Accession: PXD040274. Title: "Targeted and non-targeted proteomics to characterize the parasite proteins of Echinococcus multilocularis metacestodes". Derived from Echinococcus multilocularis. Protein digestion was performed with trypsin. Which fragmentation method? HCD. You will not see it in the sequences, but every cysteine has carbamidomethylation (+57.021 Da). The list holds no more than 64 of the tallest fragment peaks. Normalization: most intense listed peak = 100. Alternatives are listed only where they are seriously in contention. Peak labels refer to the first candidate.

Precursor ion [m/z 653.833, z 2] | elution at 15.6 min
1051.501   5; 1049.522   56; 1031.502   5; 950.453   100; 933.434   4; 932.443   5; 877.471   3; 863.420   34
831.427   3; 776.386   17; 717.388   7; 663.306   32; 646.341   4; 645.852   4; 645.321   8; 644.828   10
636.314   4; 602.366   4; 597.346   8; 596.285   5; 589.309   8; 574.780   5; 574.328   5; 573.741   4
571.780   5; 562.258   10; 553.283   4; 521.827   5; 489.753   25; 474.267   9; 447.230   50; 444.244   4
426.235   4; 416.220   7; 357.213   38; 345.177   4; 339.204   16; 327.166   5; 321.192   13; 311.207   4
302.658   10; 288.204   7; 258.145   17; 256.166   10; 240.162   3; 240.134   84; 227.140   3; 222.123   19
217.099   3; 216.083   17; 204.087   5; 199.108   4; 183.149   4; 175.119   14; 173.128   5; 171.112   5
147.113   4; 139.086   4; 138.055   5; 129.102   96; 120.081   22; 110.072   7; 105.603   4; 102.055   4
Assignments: 175.119 y1 +R, 447.230 y4 +GNT, 562.258 y5 +D, 663.306 y6 +T, 776.386 y7 +L, 863.420 y8 +S, 950.453 y9 +S, 1049.522 y10 +V, 589.309 y11++ +K, 258.145 b2 +EK, 357.213 b3 +V, 444.244 b4 +S, 1031.502 b10, 932.443 y9-H2O, 933.434 y9-NH3, 240.134 b2-H2O, 339.204 b3-H2O, 426.235 b4-H2O, 102.055 a1, 644.828 prec-H2O++, 645.321 prec-NH3++
Interpretation: EKVSSLTDGNTR (confidence 99%)
Modifications: none | Chemical formula: C52H91N17O22 | Monoisotopic mass: 1305.6525 Da | Matched intensity: 58% | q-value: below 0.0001 | Protein: Programmed cell death 6 interacting protein (EmuJ_000997550, A0A068YG08) | Residues: 433-444 | Taxon: Echinococcus multilocularis | Measured neutral mass: 1305.651 Da